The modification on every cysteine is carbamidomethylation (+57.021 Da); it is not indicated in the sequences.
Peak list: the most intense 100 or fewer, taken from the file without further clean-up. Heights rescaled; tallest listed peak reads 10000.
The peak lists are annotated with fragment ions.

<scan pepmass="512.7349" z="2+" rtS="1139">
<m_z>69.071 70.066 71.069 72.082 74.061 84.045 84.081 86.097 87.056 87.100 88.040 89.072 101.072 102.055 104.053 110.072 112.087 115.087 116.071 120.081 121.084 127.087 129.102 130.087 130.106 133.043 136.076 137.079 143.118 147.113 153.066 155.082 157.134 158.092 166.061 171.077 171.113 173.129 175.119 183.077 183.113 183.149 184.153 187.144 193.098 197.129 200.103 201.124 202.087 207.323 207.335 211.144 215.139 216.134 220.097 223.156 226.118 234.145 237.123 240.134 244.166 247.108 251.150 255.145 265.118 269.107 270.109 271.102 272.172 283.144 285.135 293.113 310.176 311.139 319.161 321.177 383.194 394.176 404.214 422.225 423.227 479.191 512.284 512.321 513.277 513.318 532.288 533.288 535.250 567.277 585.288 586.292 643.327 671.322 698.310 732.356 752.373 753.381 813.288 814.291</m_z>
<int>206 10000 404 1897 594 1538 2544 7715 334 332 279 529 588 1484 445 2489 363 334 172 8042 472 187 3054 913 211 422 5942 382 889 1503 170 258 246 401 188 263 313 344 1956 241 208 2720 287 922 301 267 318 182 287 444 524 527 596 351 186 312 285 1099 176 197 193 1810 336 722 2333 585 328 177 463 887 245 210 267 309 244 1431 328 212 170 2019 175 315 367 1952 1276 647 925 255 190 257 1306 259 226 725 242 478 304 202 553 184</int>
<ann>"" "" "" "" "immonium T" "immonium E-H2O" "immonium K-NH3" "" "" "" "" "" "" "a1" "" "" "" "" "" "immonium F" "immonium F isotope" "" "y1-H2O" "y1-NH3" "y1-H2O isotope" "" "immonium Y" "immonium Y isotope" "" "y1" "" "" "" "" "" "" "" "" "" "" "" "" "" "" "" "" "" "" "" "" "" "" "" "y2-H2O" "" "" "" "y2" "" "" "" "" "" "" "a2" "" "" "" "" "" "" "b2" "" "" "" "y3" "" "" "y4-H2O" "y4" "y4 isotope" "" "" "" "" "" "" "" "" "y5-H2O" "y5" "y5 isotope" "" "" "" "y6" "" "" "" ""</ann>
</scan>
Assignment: EYFYTSSK 99%
PTMs: none
Theoretical neutral mass: 1023.4549 Da
Matched intensity: 40%
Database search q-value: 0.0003
Protein: C-C motif chemokine 5 (Ccl5, P30882)
Organism: Mus musculus
Neutral mass: 1023.455 Da
Order taken from the database: E1-Y2

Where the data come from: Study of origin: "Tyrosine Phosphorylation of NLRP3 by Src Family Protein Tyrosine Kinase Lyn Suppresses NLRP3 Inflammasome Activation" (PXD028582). Derived from Mus musculus. The protease used was trypsin. For these measurements the instrument was Q Exactive HF.